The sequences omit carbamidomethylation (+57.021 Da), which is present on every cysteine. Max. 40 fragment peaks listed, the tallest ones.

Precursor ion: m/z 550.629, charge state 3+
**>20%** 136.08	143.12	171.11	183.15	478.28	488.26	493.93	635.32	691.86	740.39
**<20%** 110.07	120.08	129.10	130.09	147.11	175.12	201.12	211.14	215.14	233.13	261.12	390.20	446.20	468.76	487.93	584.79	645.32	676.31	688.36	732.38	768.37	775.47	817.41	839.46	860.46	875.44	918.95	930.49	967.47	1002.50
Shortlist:
* AVPLTQYQRDFGVR: 90%
PTMs: none
Elemental formula: C74H116N22O21
Calculated mass: 1648.8685 Da
Intensity explained: 68%
Cleavages seen: 6 of 13
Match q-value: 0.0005
Protein: MAP6 domain-containing protein 1 (Map6d1, Q14BB9)
Location: 63-76
Observed mass: 1648.865 Da
Order taken from the database: A1-V2, Q6-D10, F11-V13
Annotation: y1 (175.12); y4 (478.28); y9++ (584.79); y10++ (635.32); y11++ (691.86); y12++ (740.39); y12+++ (493.93); b2 (171.11); y6-NH3 (732.38); a2 (143.12); int(PL-CO) (183.15); int(PL) (211.14); int(LT) (215.14); imm. F (120.08); imm. Y (136.08)

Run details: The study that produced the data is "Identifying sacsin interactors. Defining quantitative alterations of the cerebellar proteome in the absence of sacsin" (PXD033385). Species listed for the study: Homo sapiens and Mus musculus. Conditions of this sample: strain: C57BL/6; material: cerebellum; genotype: wild type; extract: whole tissue lysate (8 M urea); method: Orbitrap Exploris 480. Proteins were proteolysed with trypsin. Ions fragmented via HCD.